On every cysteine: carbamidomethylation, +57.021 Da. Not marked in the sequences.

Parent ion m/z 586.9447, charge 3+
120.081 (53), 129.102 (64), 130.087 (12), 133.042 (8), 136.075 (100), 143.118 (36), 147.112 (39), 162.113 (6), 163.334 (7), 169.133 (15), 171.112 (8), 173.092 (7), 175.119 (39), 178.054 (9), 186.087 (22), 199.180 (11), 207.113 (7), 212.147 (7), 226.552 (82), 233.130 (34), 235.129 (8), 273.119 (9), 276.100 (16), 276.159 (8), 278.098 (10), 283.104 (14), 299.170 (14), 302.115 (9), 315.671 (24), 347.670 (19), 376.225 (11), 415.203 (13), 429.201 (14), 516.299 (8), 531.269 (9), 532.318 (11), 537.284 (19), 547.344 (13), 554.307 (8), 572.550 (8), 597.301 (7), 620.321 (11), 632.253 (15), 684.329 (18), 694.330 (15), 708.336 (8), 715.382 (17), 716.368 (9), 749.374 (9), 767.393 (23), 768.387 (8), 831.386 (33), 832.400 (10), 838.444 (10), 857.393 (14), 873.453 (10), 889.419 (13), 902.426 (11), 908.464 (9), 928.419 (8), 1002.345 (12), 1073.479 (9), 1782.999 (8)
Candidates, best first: {"M[Oxidation]PVHVNYAFM[Oxidation]TSTTK": 0.99}
Calculated monoisotopic mass: 1757.8117 Da; Error: +0.3 ppm; Backbone bonds with an ion: 7 of 14; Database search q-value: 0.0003; Protein: ABC-type sugar transport system, periplasmic component (Ferpe_0452, H9UAP9); Residues: 299-313; Species: Fervidobacterium pennivorans; Neutral mass: 1757.812 Da
Ions assigned:
m/z 120.081: imm(F)
m/z 129.102: y1-H2O+
m/z 130.087: y1-NH3+
m/z 136.075: imm(Y)
m/z 147.112: y1+
m/z 347.670: b6++
m/z 429.201: b7++
m/z 537.284: y5+
m/z 620.321: y6-CH4SO+
m/z 684.329: y6+
m/z 694.330: b6+
m/z 708.336: y12++
m/z 767.393: y7-CH4SO+
m/z 831.386: y7+
m/z 857.393: b7+
m/z 902.426: y8+
m/z 928.419: b8+

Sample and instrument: Species: Fervidobacterium pennivorans DSM 9078. Sample conditions: strain: DSM 9078; genome: CP003260. Enzyme: trypsin. Instrument | Orbitrap Exploris 480.